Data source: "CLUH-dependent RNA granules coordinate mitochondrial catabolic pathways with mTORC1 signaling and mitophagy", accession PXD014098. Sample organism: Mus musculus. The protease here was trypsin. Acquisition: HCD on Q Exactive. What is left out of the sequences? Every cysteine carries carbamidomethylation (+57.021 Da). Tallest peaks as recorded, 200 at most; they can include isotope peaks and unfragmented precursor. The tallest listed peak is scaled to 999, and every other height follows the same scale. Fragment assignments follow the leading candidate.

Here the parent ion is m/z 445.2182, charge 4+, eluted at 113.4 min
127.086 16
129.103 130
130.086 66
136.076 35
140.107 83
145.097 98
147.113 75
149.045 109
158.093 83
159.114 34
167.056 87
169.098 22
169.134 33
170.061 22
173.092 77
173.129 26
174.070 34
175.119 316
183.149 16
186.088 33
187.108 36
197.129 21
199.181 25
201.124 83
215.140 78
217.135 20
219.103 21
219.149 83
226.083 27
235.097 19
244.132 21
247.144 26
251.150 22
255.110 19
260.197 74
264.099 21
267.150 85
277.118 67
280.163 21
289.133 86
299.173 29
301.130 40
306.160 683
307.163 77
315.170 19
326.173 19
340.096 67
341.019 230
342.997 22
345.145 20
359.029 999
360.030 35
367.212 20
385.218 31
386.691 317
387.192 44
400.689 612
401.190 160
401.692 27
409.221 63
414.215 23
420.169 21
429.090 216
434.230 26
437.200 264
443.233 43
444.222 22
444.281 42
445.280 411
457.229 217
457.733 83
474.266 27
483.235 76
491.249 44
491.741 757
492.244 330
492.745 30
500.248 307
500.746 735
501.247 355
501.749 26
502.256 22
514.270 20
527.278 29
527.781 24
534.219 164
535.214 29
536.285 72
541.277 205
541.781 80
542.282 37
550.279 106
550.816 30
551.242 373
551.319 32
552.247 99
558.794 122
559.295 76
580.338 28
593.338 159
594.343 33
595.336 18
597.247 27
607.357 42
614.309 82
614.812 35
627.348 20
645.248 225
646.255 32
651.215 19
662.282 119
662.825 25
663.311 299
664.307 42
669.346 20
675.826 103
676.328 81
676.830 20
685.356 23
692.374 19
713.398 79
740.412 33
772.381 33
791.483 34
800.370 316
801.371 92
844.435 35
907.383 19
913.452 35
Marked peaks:
  175.119 y1
  306.160 y2
  437.200 y3
  219.103 y3^2+
  551.242 y4
  385.218 b3
  500.248 b4
  663.311 b5
  800.370 b6
  400.689 b6^2+
  913.452 b7
  457.229 b7^2+
  500.746 b8^2+
  550.279 b9^2+
  614.309 b10^2+
  158.093 y1-NH3
  289.133 y2-NH3
  420.169 y3-NH3
  534.219 y4-NH3
  662.282 y5-NH3
  255.110 b2-NH3
  367.212 b3-H2O
  491.741 b8-H2O^2+
  541.277 b9-H2O^2+
  662.825 b11-NH3^2+
  159.114 int(SV-CO)
  169.098 int(SV-H2O)
  173.129 int(IS-CO)
  187.108 int(SV)
  201.124 int(IS)
  251.150 int(HI)
  301.130 int(YH)
  414.215 int(YHI)
  501.247 int(YHIS)
  136.076 imm. Y
  307.163 y2 M+1
  401.190 b6^2+ M+1
  401.692 b6^2+ M+2
  457.733 b7^2+ M+1
  492.244 b8-H2O^2+ M+1
  492.745 b8-H2O^2+ M+2
  541.781 b9-H2O^2+ M+1
  542.282 b9-H2O^2+ M+2
  552.247 y4 M+1
  614.812 b10^2+ M+1
  801.371 b6 M+1
Peptide matches: {"N(+0.98)RLDYHISVQNMMR": "firm, 99%"}
Mods: deamidation on N1 | Elemental formula: C74H120N24O23S2 | Precursor mass error: +2.1 ppm | Matched intensity: 57% | Protein: ATP synthase peripheral stalk subunit b, mitochondrial (Atp5pb, Q9CQQ7) | Protein's organism: Mus musculus | Measured neutral mass: 1776.844 Da | Order not shown by the fragments: N1-L3